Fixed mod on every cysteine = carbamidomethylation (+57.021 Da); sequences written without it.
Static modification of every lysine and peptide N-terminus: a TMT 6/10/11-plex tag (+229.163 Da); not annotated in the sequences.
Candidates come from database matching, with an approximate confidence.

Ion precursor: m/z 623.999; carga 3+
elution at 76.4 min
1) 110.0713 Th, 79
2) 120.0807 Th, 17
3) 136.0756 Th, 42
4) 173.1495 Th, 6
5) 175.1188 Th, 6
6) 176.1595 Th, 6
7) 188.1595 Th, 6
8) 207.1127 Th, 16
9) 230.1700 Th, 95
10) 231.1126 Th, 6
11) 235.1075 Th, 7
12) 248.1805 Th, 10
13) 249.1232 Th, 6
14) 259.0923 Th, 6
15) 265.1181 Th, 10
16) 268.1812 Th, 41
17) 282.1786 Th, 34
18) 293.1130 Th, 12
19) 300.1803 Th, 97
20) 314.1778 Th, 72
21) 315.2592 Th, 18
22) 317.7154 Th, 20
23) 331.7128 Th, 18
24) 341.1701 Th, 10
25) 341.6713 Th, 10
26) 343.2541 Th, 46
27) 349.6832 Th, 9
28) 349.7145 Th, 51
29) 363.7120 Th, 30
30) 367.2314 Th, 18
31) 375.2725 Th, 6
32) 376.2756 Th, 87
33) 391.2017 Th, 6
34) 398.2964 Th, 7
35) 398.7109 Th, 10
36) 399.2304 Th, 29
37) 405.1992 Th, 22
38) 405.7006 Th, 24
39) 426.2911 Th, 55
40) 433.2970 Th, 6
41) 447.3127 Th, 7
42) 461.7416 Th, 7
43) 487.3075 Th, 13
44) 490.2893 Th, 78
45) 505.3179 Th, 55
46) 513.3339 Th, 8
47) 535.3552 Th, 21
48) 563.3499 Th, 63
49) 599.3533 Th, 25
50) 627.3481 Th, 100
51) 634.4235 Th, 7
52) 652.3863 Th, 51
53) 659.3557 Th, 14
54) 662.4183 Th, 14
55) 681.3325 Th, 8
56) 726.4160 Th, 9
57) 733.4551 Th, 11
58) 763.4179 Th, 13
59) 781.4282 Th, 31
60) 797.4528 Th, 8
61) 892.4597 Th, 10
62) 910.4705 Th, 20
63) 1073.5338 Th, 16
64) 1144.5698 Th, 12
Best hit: LM(+15.99)HVAYEEFEK
Confidence: very high, 99%
Runners-up: none
Mods: oxidation on M2 | Molecular formula: C80[13C]8H134N16[15N]2O24S | Calculated monoisotopic mass: 1868.9748 Da | Matched intensity: 69% | Backbone bonds with an ion: 10 of 10 | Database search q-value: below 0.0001 | Protein: Cytoplasmic dynein 1 heavy chain 1 (Dync1h1, Q9JHU4) | Protein positions: 399-409 | Organism: Mus musculus
Explained peaks: 376.2756 y1; 505.3179 y2; 652.3863 y3; 781.4282 y4; 910.4705 y5; 1073.5338 y6; 1144.5698 y7; 343.2541 b1; 490.2893 b2; 627.3481 b3; 314.1778 b3²⁺; 726.4160 b4; 363.7120 b4²⁺; 797.4528 b5; 399.2304 b5²⁺; 487.3075 y2-H2O; 763.4179 y4-H2O; 892.4597 y5-H2O; 426.2911 b2-CH4SO; 563.3499 b3-CH4SO; 662.4183 b4-CH4SO; 733.4551 b5-CH4SO; 315.2592 a1; 599.3533 a3; 207.1127 internal-AY-CO; 235.1075 internal-AY; 259.0923 internal-EE; 265.1181 internal-YE-CO; 293.1130 internal-YE; 110.0713 immonium H; 120.0807 immonium F; 136.0756 immonium Y; 230.1700 whole tag

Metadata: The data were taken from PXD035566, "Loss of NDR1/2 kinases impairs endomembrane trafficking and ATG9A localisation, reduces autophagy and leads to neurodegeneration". Sampled organism(s): Mus musculus. Digest: trypsin. The instrument was Orbitrap Eclipse, and the fragmentation method was HCD.